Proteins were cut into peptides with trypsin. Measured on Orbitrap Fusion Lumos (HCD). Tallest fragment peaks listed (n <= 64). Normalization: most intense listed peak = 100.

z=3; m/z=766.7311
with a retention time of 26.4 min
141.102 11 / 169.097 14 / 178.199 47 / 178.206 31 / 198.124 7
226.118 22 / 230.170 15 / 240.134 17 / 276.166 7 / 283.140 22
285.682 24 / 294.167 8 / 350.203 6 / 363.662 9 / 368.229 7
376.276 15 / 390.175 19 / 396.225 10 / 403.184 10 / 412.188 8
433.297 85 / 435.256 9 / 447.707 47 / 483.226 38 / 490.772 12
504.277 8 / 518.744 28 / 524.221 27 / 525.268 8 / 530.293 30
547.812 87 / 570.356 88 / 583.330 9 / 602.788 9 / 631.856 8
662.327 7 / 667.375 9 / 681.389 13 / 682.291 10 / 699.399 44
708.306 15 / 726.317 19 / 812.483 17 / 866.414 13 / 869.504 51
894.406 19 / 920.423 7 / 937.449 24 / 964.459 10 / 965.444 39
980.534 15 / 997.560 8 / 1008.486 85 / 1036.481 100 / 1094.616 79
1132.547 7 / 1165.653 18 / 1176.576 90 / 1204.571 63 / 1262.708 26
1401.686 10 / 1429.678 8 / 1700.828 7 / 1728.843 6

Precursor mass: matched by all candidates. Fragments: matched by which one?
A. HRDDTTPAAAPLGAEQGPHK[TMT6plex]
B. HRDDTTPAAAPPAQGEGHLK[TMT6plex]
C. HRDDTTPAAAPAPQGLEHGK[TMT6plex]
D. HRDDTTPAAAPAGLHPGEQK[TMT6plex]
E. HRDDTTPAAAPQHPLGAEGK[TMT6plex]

Choice C (HRDDTTPAAAPAPQGLEHGK[TMT6plex]). How many b and y ions does each candidate match? 17 for A, 22 for B, 32 for C, 21 for D and 18 for E.

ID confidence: 0.99
Ion assignments:
376.28  y1
433.30  y2
570.36  y3
285.68  y3^2
699.40  y4
350.20  y4^2
812.48  y5
869.50  y6
435.26  y6^2
997.56  y7
1094.62  y8
547.81  y8^2
1165.65  y9
583.33  y9^2
1262.71  y10
631.86  y10^2
667.38  y11^2
294.17  b2
524.22  b4
726.32  b6
363.66  b6^2
412.19  b7^2
894.41  b8
447.71  b8^2
965.44  b9
483.23  b9^2
1036.48  b10
518.74  b10^2
1204.57  b12
602.79  b12^2
1429.68  b14
1728.84  b17
681.39  y4-H2O
980.53  y7-NH3
490.77  y7-NH3^2
708.31  b6-H2O
403.18  b7-H2O^2
866.41  a8
937.45  a9
1008.49  a10
1176.58  a12
1401.69  a14
1700.83  a17
141.10  internal-PA-CO
169.10  internal-PA
198.12  internal-PQ-CO
226.12  internal-PQ
240.13  internal-PAA
283.14  internal-PQG
396.23  internal-PQGL
525.27  internal-PQGLE
662.33  internal-PQGLEH
230.17  whole tag